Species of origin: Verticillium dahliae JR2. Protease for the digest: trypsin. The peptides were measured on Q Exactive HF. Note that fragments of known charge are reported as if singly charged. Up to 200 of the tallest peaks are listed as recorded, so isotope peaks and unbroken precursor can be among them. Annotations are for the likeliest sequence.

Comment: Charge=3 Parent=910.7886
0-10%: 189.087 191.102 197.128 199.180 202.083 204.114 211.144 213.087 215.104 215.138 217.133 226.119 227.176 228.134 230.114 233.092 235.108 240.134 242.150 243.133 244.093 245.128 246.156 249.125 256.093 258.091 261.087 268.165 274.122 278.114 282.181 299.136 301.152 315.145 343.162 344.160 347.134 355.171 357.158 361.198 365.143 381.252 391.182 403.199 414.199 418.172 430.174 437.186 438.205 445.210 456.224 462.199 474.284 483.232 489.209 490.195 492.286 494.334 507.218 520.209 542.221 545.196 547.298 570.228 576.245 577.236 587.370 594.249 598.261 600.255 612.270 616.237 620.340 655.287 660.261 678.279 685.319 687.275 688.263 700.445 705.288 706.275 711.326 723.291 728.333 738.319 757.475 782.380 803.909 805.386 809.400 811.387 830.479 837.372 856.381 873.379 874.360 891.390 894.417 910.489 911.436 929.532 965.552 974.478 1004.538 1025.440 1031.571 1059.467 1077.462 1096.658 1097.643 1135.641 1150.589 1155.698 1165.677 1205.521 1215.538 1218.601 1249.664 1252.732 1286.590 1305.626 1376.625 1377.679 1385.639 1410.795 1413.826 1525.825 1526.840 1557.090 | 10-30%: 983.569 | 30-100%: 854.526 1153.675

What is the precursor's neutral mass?
2729.344 Da, from (m/z − 1.00728) × 3.

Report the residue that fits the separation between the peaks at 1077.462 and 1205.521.
A gap of 128.059 fits glutamine (Q), residue mass 128.059.

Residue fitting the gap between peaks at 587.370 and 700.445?
Difference 113.075, in line with leucine or isoleucine (L/I) (residue mass 113.084).

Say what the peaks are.
199.180 internal LL-CO
202.083 internal NS
215.138 internal LE-CO
227.176 internal LL
230.114 internal SAA
243.133 internal LE
244.093 internal QD
261.087 b2-NH3
268.165 internal PGL
278.114 b2
315.145 internal WQ
347.134 b3-H2O
361.198 y2
365.143 b3
381.252 internal PGLL
418.172 b4-H2O
430.174 internal WQD
474.284 y3
483.232 internal PAWQ
489.209 b5-H2O
490.195 b5-NH3
492.286 y8²⁺
494.334 internal PGLLI
507.218 b5
576.245 b6-H2O
577.236 b6-NH3
587.370 y4
594.249 b6
598.261 internal PAWQD
655.287 internal PAWQDG
700.445 y5
705.288 b7-H2O
706.275 b7-NH3
723.291 b7
757.475 y6
854.526 y7
873.379 b9-H2O
874.360 b9-NH3
891.390 b9
965.552 y8-H2O
983.569 y8
1004.538 y18²⁺
1059.467 b10-H2O
1077.462 b10
1096.658 y9
1135.641 y10-H2O
1153.675 y10
1205.521 b11
1218.601 y23-NH3²⁺
1252.732 y11
1410.795 y13
1525.825 y14
1526.840 y14 isotope

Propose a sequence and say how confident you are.
YNSAASEPAWQDGTVGLEPGLLIWR
Reliability: almost certain
Also possible: none

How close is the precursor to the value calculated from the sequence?
m/z calculated: 910.7889. Resulting error: -0.4 ppm.

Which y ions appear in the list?
y2, y3, y4, y5, y6, y7, y8, y9, y10, y11, y13, y14 and y18.

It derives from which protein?
Gelsolin-like domain-containing protein (BJF96_g3894, A0A2J8EX87), residues 33 to 57.